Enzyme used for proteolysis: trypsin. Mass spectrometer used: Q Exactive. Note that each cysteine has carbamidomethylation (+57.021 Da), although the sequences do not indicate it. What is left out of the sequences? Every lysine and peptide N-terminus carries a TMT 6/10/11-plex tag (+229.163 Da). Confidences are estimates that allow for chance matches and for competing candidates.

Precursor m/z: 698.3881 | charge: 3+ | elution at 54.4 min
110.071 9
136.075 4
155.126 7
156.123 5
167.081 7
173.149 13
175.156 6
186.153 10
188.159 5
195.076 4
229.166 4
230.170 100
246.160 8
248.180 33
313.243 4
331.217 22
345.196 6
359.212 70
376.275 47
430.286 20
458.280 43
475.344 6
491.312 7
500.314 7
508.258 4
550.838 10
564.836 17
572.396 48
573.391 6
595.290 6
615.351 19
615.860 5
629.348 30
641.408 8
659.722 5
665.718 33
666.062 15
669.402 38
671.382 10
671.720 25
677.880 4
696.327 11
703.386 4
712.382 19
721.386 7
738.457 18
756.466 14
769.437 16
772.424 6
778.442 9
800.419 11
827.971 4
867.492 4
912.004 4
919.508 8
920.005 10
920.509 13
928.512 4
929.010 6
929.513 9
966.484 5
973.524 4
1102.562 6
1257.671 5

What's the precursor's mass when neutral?
Take the m/z, subtract 1.00728, multiply what remains by 3, and you get 2092.142 Da.

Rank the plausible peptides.
EVPSKEEPS[Phospho]PVK, probability 0.99

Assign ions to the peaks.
{"230.170": "whole tag", "359.212": "b1", "572.396": "y3", "376.275": "y1", "458.280": "b2", "331.217": "a1", "430.286": "a2", "564.836": "b6(2+)", "500.314": "b5(2+)", "491.312": "b5-H2O(2+)", "721.386": "y4-H2O", "475.344": "y2", "677.880": "b8(2+)"}

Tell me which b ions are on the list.
b1, b2, b5, b6 and b8.

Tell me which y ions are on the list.
y1, y2 and y3.